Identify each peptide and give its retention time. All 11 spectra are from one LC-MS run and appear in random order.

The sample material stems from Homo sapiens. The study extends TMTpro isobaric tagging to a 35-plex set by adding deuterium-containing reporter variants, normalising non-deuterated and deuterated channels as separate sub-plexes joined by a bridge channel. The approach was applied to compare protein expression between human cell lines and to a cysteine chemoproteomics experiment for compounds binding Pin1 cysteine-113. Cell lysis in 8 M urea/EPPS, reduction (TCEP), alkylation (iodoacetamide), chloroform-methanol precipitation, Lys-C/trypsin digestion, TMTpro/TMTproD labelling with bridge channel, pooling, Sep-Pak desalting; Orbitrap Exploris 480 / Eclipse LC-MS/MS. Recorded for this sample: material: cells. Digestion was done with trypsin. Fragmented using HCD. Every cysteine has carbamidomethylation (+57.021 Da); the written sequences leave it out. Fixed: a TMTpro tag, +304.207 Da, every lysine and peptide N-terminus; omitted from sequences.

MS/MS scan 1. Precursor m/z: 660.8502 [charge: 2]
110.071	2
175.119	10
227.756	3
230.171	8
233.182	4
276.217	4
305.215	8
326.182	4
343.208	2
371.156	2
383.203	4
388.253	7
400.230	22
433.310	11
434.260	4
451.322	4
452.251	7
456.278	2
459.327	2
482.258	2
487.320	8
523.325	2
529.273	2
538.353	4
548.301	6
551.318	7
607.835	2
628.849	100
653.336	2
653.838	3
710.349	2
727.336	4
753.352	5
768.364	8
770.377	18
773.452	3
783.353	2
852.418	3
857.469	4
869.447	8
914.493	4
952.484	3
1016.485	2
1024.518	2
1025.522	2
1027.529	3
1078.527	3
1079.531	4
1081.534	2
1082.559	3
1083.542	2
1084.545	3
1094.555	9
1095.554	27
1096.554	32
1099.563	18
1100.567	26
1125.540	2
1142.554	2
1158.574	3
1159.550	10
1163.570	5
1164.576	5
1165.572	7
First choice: M[+15.9949]VPGSEGPAR, 0.99
Assigned peaks:
175.119 y1+
305.215 tag ion
326.182 y3-NH3+
343.208 y3+
383.203 y4-NH3+
400.230 y4+
452.251 b1+
487.320 b2-CH4SO+
523.325 a2+
529.273 y5+
551.318 b2+
628.849 parent-CH4SO++
753.352 y8-NH3+
770.377 y8+
852.418 y9-NH3+
857.469 b6-CH4SO+
869.447 y9+
914.493 b7-CH4SO+
Recorded at 14.1 min

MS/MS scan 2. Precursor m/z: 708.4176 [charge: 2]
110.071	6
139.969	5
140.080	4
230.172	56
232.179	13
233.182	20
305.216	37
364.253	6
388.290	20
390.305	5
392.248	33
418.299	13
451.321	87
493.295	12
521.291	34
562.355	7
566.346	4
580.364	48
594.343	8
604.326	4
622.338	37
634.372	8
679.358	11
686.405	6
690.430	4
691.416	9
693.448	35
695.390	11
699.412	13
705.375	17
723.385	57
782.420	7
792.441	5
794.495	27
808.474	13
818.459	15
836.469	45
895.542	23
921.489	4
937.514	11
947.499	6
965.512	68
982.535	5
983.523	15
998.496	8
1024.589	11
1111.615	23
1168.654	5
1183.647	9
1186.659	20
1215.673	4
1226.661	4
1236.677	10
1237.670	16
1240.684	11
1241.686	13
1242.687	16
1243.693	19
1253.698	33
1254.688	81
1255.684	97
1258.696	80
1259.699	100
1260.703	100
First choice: SETTLEK, 0.99
Assigned peaks:
305.216 tag ion
364.253 a1+
392.248 b1+
451.321 y1+
493.295 a2+
521.291 b2+
562.355 y2-H2O+
580.364 y2+
594.343 a3+
604.326 b3-H2O+
622.338 b3+
693.448 y3+
695.390 a4+
699.412 parent-H2O++
705.375 b4-H2O+
723.385 b4+
794.495 y4+
808.474 a5+
818.459 b5-H2O+
836.469 b5+
895.542 y5+
937.514 a6+
947.499 b6-H2O+
965.512 b6+
1024.589 y6+
Recorded at 21.6 min

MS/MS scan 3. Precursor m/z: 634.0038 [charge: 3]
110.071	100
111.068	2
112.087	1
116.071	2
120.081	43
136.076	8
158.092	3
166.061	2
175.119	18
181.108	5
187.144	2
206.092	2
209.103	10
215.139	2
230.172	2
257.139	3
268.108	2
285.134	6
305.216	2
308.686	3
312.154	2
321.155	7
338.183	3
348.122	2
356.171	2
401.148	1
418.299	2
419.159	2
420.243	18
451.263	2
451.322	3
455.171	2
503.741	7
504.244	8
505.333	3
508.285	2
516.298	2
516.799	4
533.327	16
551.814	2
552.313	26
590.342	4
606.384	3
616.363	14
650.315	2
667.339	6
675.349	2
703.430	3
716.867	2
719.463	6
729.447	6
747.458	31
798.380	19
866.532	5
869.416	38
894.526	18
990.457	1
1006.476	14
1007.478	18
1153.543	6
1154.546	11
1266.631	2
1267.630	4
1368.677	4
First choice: DITLFHAMDTLYR, 0.99
Assigned peaks:
110.071 imm H
112.087 imm R-NH3
120.081 imm F
136.076 imm Y
158.092 y1-NH3+
175.119 y1+
181.108 int. HA-CO
187.144 int. IT-CO
209.103 int. HA
215.139 int. IT
257.139 int. FH-CO
285.134 int. FH
305.216 tag ion
321.155 y2-NH3+
338.183 y2+
348.122 int. MDT
356.171 int. FHA
419.159 int. AMDT
420.243 b1+
451.263 y3+
455.171 int. HAMD
503.741 y8++
505.333 a2+
516.298 b6++
533.327 b2+
551.814 b7++
552.313 y4+
606.384 a3+
616.363 b3-H2O+
650.315 y5-NH3+
667.339 y5+
719.463 a4+
729.447 b4-H2O+
747.458 b4+
798.380 y6+
866.532 a5+
869.416 y7+
894.526 b5+
1006.476 y8+
1153.543 y9+
1266.631 y10+
Recorded at 82.8 min

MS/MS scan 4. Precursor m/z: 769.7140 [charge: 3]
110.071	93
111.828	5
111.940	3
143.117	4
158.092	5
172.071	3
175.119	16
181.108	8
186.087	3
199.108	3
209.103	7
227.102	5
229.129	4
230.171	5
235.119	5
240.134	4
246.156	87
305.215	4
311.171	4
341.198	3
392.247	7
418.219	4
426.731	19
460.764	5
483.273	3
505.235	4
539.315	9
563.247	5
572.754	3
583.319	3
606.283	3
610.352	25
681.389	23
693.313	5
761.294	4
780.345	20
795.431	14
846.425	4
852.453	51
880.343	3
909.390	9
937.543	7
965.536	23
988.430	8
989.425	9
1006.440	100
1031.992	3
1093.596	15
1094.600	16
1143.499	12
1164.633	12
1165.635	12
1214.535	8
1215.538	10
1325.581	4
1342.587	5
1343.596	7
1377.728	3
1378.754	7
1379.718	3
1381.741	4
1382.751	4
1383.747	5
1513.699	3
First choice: SFAANGIQAHPESSTGSDAR, 0.99
Assigned peaks:
110.071 imm H
158.092 y1-NH3+
172.071 int. NG
175.119 y1+
181.108 int. AH-CO
186.087 int. AN
199.108 int. PE-CO
209.103 int. AH
227.102 int. PE
229.129 y2-NH3+
235.119 int. HP
246.156 y2+
305.215 tag ion
392.247 b1+
505.235 y5+
539.315 b2+
563.247 y11-H2O++
606.283 y6+
610.352 b3+
681.389 b4+
693.313 y7+
780.345 y8+
795.431 b5+
852.453 b6+
909.390 y9+
937.543 a7+
965.536 b7+
988.430 y10-H2O+
989.425 y10-NH3+
1006.440 y10+
1093.596 b8+
1094.600 b8+ isotope
1143.499 y11+
1164.633 b9+
1165.635 b9+ isotope
1214.535 y12+
1215.538 y12+ isotope
1325.581 y13-NH3+
1342.587 y13+
1343.596 y13+ isotope
Recorded at 21.1 min

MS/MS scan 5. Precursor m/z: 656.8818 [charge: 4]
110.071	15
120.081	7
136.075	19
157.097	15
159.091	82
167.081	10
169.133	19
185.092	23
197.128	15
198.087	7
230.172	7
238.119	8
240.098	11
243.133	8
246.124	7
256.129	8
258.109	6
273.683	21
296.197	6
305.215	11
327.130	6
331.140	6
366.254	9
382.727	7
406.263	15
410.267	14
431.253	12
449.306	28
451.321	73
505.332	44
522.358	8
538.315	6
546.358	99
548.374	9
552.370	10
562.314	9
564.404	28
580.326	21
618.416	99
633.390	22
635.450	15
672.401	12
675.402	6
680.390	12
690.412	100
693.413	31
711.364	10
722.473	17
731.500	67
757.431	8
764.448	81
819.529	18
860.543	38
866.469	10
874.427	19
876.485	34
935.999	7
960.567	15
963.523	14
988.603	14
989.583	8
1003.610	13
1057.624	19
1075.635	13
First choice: TSSLAPVVGTTTTTPSPSAIK, 0.99
Assigned peaks:
238.119 int. PSA-H2O
256.129 int. PSA
296.197 int. PVV
305.215 tag ion
406.263 b1+
410.267 y5++
451.321 y1+
562.314 b3-H2O+
564.404 y2+
580.326 b3+
618.416 y3-NH3+
675.402 b4-H2O+
693.413 b4+
722.473 y4+
764.448 b5+
819.529 y5+
960.567 b7+
1003.610 y7+
Recorded at 63.8 min

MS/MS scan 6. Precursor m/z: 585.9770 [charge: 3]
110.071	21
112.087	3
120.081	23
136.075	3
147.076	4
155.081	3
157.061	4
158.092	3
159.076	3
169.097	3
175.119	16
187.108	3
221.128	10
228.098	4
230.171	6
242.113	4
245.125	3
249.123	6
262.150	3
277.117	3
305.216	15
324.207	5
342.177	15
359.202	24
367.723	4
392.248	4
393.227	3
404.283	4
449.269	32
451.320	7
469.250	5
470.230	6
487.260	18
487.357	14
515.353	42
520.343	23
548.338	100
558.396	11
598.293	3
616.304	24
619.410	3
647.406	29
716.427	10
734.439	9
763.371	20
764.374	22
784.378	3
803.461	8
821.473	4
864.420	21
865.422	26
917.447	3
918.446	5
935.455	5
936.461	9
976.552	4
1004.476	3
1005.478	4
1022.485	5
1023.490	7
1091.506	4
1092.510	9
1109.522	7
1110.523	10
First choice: SGVVSSATFEQPSR, 0.99
Assigned peaks:
112.087 imm R-NH3
120.081 imm F
158.092 y1-NH3+
159.076 int. SA
169.097 int. VS-H2O
175.119 y1+
187.108 int. VS
221.128 int. TF-CO
245.125 y2-NH3+
249.123 int. TF
262.150 y2+
277.117 int. FE
305.216 tag ion
342.177 y3-NH3+
359.202 y3+
392.248 b1+
449.269 b2+
469.250 y4-H2O+
470.230 y4-NH3+
487.260 y4+
520.343 a3+
548.338 b3+
598.293 y5-H2O+
616.304 y5+
619.410 a4+
647.406 b4+
716.427 b5-H2O+
734.439 b5+
763.371 y6+
803.461 b6-H2O+
821.473 b6+
864.420 y7+
917.447 y8-H2O+
918.446 y8-NH3+
935.455 y8+
1004.476 y9-H2O+
1005.478 y9-NH3+
1022.485 y9+
1091.506 y10-H2O+
1092.510 y10-NH3+
1109.522 y10+
Recorded at 30.9 min

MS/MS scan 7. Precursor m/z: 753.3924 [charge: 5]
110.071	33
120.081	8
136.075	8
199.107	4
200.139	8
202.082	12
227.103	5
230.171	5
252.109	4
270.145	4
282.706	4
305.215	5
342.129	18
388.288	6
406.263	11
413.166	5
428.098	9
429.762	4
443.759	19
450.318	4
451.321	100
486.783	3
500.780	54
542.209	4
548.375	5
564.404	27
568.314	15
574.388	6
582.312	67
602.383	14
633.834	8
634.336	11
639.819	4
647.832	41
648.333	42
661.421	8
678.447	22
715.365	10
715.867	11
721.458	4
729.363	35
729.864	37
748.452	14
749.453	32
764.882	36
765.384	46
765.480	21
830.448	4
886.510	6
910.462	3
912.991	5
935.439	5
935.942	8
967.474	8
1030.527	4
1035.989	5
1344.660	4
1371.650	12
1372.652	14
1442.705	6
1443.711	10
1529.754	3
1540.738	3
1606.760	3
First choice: TPVFHNYMYAPEDAEVLRPYSNVSNLK, 0.99
Assigned peaks:
110.071 imm H
120.081 imm F
136.075 imm Y
199.107 int. PE-CO
202.082 int. SN
227.103 int. PE
252.109 int. HN
282.706 y2++
305.215 tag ion
342.129 int. PED
406.263 b1+
413.166 int. APED
443.759 b5++
451.321 y1+
500.780 b6++
542.209 int. PEDAE
564.404 y2+
574.388 a3+
582.312 b7++
602.383 b3+
647.832 b8++
648.333 b8++ isotope
661.421 y3-NH3+
678.447 y3+
721.458 a4+
729.363 b9++
729.864 b9++ isotope
748.452 y4-NH3+
749.453 b4+
764.882 b10++
765.384 b10++ isotope
765.480 y4+
886.510 b5+
935.439 b13++
935.942 b13++ isotope
Recorded at 78.4 min

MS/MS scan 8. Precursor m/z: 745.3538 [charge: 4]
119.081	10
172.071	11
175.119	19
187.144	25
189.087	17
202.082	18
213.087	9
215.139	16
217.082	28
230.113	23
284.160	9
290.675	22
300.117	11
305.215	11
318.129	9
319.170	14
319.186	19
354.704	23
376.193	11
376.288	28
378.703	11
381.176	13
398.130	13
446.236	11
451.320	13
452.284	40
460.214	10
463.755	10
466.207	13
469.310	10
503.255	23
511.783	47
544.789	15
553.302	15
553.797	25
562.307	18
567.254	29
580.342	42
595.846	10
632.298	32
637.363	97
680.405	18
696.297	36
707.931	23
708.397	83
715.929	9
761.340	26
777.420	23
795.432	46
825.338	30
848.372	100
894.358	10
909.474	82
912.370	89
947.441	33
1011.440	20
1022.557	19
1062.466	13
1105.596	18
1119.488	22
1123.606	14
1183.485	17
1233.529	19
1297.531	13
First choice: FQGASNLTLSETQNGDVSEETM[+15.9949]GSR, 0.99
Assigned peaks:
172.071 int. NG
175.119 y1+
187.144 int. LT-CO
189.087 int. SE-CO
202.082 int. SN
215.139 int. LT
217.082 int. SE
230.113 int. TQ
300.117 int. SET-H2O
305.215 tag ion
318.129 int. SET
319.170 y3+
452.284 b1+
466.207 y4+
503.255 y5-CH4SO+
567.254 y5+
580.342 b2+
632.298 y6-CH4SO+
637.363 b3+
680.405 a4+
696.297 y6+
708.397 b4+
761.340 y7-CH4SO+
777.420 b5-H2O+
795.432 b5+
825.338 y7+
848.372 y8-CH4SO+
894.358 y8-H2O+
909.474 b6+
912.370 y8+
947.441 y9-CH4SO+
1011.440 y9+
1022.557 b7+
1062.466 y10-CH4SO+
1105.596 b8-H2O+
1119.488 y11-CH4SO+
1123.606 b8+
1183.485 y11+
1233.529 y12-CH4SO+
1297.531 y12+
Recorded at 49.1 min

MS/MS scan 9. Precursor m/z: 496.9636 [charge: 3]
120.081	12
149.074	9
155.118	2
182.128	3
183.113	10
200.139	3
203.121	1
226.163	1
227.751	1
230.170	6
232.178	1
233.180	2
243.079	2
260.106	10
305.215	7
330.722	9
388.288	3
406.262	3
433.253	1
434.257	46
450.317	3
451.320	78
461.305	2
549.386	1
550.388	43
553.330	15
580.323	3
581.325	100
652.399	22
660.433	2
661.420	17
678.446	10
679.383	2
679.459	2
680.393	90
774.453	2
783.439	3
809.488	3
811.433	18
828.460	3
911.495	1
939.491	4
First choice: EFVMQVK, 0.99
Assigned peaks:
120.081 imm F
226.163 y1++
260.106 int. MQ
305.215 tag ion
406.262 a1+
434.257 b1+
451.320 y1+
550.388 y2+
553.330 a2+
581.325 b2+
652.399 a3+
660.433 y3-H2O+
661.420 y3-NH3+
678.446 y3+
680.393 b3+
783.439 a4+
809.488 y4+
811.433 b4+
911.495 a5+
939.491 b5+
Recorded at 54.7 min

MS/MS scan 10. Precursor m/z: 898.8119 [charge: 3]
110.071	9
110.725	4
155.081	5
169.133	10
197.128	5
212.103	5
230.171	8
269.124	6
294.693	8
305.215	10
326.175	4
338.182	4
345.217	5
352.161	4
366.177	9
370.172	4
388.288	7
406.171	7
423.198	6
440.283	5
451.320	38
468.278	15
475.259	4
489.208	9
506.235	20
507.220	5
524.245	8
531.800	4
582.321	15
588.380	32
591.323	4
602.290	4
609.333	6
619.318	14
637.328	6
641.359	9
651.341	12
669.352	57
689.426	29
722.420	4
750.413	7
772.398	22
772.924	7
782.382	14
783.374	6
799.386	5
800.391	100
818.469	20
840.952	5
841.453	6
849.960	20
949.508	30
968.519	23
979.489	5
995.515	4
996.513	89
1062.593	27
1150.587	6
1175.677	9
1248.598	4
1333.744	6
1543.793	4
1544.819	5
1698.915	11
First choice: YNSMPVPGPNGTILMETHK, 0.99
Assigned peaks:
110.071 imm H
155.081 int. PG
169.133 int. PV-CO
197.128 int. PV
212.103 int. PN
269.124 int. GPN
294.693 y2++
305.215 tag ion
345.217 y3++
366.177 int. PGPN
370.172 int. PNGT
423.198 int. PGPNG
440.283 a1+
451.320 y1+
468.278 b1+
475.259 y5++
524.245 int. PGPNGT
531.800 y6++
582.321 b2+
588.380 y2+
641.359 a3+
651.341 b3-H2O+
669.352 b3+
689.426 y3+
772.398 a4+
772.924 y11++
782.382 b4-H2O+
800.391 b4+
818.469 y4+
840.952 y13-H2O++
841.453 y13-NH3++
849.960 y13++
949.508 y5+
968.519 a6+
979.489 b6-NH3+
996.513 b6+
1062.593 y6+
1150.587 b8+
1175.677 y7+
1333.744 y9+
1698.915 y13+
Recorded at 64.9 min

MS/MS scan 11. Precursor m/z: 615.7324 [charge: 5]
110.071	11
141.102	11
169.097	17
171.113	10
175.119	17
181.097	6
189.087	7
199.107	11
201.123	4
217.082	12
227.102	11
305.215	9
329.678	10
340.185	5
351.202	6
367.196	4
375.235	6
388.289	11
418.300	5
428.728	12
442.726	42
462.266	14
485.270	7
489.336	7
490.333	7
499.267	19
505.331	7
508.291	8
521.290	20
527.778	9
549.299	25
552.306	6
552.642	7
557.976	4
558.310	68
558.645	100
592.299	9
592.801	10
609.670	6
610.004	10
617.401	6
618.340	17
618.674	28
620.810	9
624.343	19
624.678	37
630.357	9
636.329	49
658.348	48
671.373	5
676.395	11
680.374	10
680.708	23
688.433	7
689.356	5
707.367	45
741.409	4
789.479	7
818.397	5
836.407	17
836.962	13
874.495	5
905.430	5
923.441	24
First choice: TDHPEIGEGKPTPALSEASSSSIR, 0.99
Assigned peaks:
110.071 imm H
141.102 int. PA-CO
169.097 int. PA
171.113 int. IG
175.119 y1+
181.097 int. PT-H2O
189.087 int. SE-CO
199.107 int. PT
201.123 int. LS
217.082 int. SE
227.102 int. PE
305.215 tag ion
329.678 b3++
340.185 int. PEI
367.196 int. PTPA
375.235 y3+
442.726 b5++
462.266 y4+
490.333 int. GK
499.267 b6++
521.290 b2+
527.778 b7++
549.299 y5+
558.310 b10+++
558.645 b10+++ isotope
592.299 b8++
592.801 b8++ isotope
620.810 b9++
624.343 b12+++
624.678 b12+++ isotope
630.357 a3+
636.329 y6+
658.348 b3+
676.395 int. GEGK
680.374 b14+++
680.708 b14+++ isotope
688.433 int. GKPT
689.356 y7-H2O+
707.367 y7+
818.397 y8-H2O+
836.407 y8+
836.962 b10++
905.430 y9-H2O+
923.441 y9+
Recorded at 38.8 min